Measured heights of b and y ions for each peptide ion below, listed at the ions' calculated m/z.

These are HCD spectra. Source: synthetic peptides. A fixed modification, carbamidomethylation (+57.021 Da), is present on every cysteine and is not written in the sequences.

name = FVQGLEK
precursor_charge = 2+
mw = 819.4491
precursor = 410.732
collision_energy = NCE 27
  147.113 / 564 <y1>
  247.144 / 298 <b2>
  375.203 / 76 <b3>
  446.261 / 275 <y4>
  574.320 / 999 <y5>
  673.388 / 418 <y6>
//

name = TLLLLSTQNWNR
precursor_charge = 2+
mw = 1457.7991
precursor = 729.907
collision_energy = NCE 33
  175.119 / 72 <y1>
  215.139 / 810 <b2>
  289.162 / 91 <y2>
  328.223 / 702 <b3>
  409.699 / 5 <y6^2>
  441.307 / 181 <b4>
  453.215 / 3 <y7^2>
  475.241 / 56 <y3>
  509.757 / 10 <y8^2>
  554.391 / 27 <b5>
  566.299 / 5 <y9^2>
  589.284 / 116 <y4>
  717.343 / 125 <y5>
  818.390 / 244 <y6>
  905.422 / 999 <y7>
  1018.506 / 732 <y8>
  1131.591 / 387 <y9>
  1244.675 / 179 <y10>
//

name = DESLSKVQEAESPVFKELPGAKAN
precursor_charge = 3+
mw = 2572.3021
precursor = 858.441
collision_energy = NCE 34
  133.061 / 138 <y1>
  204.098 / 131 <y2>
  245.077 / 575 <b2>
  332.109 / 571 <b3>
  332.193 / 293 <y3>
  403.230 / 81 <y4>
  444.227 / 25 <b8^2>
  445.193 / 101 <b4>
  460.251 / 89 <y5>
  464.267 / 45 <y9^2>
  508.748 / 77 <b9^2>
  532.225 / 113 <b5>
  537.801 / 29 <y10^2>
  544.267 / 46 <b10^2>
  557.304 / 999 <y6>
  608.788 / 26 <b11^2>
  635.861 / 96 <y12^2>
  652.304 / 16 <b12^2>
  660.320 / 51 <b6>
  670.388 / 201 <y7>
  679.377 / 47 <y13^2>
  743.899 / 22 <y14^2>
  759.388 / 223 <b7>
  799.431 / 128 <y8>
  843.938 / 19 <y16^2>
  887.447 / 101 <b8>
  907.968 / 31 <y17^2>
  927.526 / 105 <y9>
  952.468 / 61 <b17^2>
  957.502 / 29 <y18^2>
  1009.010 / 42 <b18^2>
  1016.490 / 85 <b9>
  1065.066 / 23 <y20^2>
  1074.594 / 76 <y10>
  1087.527 / 53 <b10>
  1121.608 / 27 <y21^2>
  1173.663 / 26 <y11>
  1216.569 / 40 <b11>
  1270.715 / 57 <y12>
  1303.601 / 62 <b12>
//

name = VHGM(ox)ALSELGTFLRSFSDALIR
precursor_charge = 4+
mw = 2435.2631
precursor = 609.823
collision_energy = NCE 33
  175.119 / 69 <y1>
  237.135 / 49 <b2>
  256.618 / 20 <b5^2>
  288.203 / 24 <y2>
  313.160 / 38 <b6^2>
  356.676 / 29 <b7^2>
  401.287 / 24 <y3>
  421.197 / 28 <b8^2>
  441.191 / 31 <b4>
  472.324 / 117 <y4>
  512.229 / 252 <b5>
  532.796 / 18 <y9^2>
  587.351 / 23 <y5>
  589.338 / 112 <y10^2>
  625.313 / 153 <b6>
  662.872 / 143 <y11^2>
  674.383 / 30 <y6>
  712.345 / 40 <b7>
  713.396 / 175 <y12^2>
  741.907 / 999 <y13^2>
  798.449 / 266 <y14^2>
  841.387 / 234 <b8>
  862.970 / 118 <y15^2>
  906.486 / 230 <y16^2>
  908.484 / 18 <y8>
  954.471 / 20 <b9>
  1011.493 / 39 <b10>
//

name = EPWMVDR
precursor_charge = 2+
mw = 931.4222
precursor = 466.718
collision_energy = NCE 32
  175.119 / 465 <y1>
  227.103 / 11 <b2>
  290.146 / 372 <y2>
  353.671 / 9 <y5^2>
  389.214 / 760 <y3>
  402.197 / 82 <y6^2>
  413.182 / 7 <b3>
  520.255 / 999 <y4>
  706.334 / 829 <y5>
  803.387 / 11 <y6>
//

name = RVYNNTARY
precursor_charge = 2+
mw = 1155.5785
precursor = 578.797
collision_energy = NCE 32
  182.081 / 253 <y1>
  256.177 / 114 <b2>
  324.167 / 68 <b5^2>
  338.182 / 68 <y2>
  374.690 / 115 <b6^2>
  409.219 / 106 <y3>
  410.209 / 23 <b7^2>
  419.240 / 156 <b3>
  488.260 / 999 <b8^2>
  510.267 / 99 <y4>
  533.283 / 234 <b4>
  624.310 / 127 <y5>
  647.326 / 363 <b5>
  738.353 / 312 <y6>
  748.374 / 334 <b6>
  819.411 / 578 <b7>
  901.416 / 619 <y7>
  1000.485 / 461 <y8>
//

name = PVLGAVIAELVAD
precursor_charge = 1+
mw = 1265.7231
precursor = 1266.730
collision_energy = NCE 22
  537.340 / 208 <b6>
  650.424 / 179 <b7>
  721.461 / 171 <b8>
  850.503 / 451 <b9>
  963.587 / 825 <b10>
  1062.656 / 999 <b11>
  1133.693 / 722 <b12>
//

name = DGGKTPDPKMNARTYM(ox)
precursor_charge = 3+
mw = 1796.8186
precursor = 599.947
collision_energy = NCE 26
  166.053 / 14 <y1>
  230.114 / 4 <b5^2>
  358.172 / 32 <b4>
  448.727 / 6 <b9^2>
  459.220 / 53 <b5>
  514.247 / 6 <b10^2>
  515.744 / 22 <y8^2>
  556.273 / 25 <b6>
  564.270 / 999 <y9^2>
  586.265 / 13 <y4>
  657.302 / 10 <y5>
  670.310 / 32 <y11^2>
  671.299 / 407 <b7>
  720.834 / 32 <y12^2>
  771.345 / 24 <y6>
  816.894 / 8 <b15^2>
  902.386 / 64 <y7>
//